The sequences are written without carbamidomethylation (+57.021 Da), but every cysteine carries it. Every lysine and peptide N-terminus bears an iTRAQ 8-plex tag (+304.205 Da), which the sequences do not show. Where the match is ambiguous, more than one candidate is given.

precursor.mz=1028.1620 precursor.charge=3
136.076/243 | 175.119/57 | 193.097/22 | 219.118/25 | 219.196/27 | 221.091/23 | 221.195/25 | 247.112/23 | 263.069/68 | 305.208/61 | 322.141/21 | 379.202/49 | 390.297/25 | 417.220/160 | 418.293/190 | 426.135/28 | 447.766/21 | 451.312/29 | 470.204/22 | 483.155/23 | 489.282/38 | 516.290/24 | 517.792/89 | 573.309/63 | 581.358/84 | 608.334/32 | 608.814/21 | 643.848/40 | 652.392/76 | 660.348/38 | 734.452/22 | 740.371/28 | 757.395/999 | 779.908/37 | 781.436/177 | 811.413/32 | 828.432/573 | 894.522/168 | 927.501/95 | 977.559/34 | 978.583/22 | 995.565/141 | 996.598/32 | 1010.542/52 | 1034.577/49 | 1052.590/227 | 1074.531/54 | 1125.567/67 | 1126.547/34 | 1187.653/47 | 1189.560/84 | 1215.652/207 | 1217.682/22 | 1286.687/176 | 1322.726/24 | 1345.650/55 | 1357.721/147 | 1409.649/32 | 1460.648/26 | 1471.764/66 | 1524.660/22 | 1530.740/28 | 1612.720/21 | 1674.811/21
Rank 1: IYAELTGYAANSDGYDM[Oxidation]VAPSGVGGQR
Confidence in the match: 99%
Modified residues: oxidation on M17 | Chemical formula: C126[13C]7H204N35[15N]O46S | Calculated mass: 3081.4656 Da | Share of listed intensity explained: 87% | Bond coverage: 23 of 26 | Taxon: Phaeodactylum tricornutum | Measured neutral mass: 3081.464 Da
Annotated peaks:
imm. Y	136.076
y(1)+	175.119
int(GY-CO)	193.097
int(GY)	221.091
int(M[Oxidation]V)	247.112
int(DM[Oxidation])	263.069
int(TGY)	322.141
y(8)++	379.202
a(1)+	390.297
y(4)+	417.220
b(1)+	418.293
int(YDM[Oxidation])	426.135
int(GYDM[Oxidation])	483.155
y(5)+	516.290
y(6)+	573.309
b(2)+	581.358
b(3)+	652.392
y(7)+	660.348
y(8)-NH3+	740.371
y(8)+	757.395
b(4)+	781.436
y(9)-NH3+	811.413
y(9)+	828.432
b(5)+	894.522
y(10)+	927.501
b(6)-H2O+	977.559
b(6)+	995.565
y(11)-CH4SO+	1010.542
b(7)-H2O+	1034.577
b(7)+	1052.590
y(11)+	1074.531
y(12)-CH4SO+	1125.567
a(8)+	1187.653
y(12)+	1189.560
b(8)+	1215.652
b(9)+	1286.687
y(14)-CH4SO+	1345.650
b(10)+	1357.721
y(14)+	1409.649
b(11)+	1471.764
y(15)+	1524.660

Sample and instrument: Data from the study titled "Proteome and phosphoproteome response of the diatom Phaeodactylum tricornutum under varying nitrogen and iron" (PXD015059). The specimen is from Phaeodactylum tricornutum. Sample conditions: material: cells. Digestion enzyme: trypsin. Instrument = LTQ Orbitrap Velos.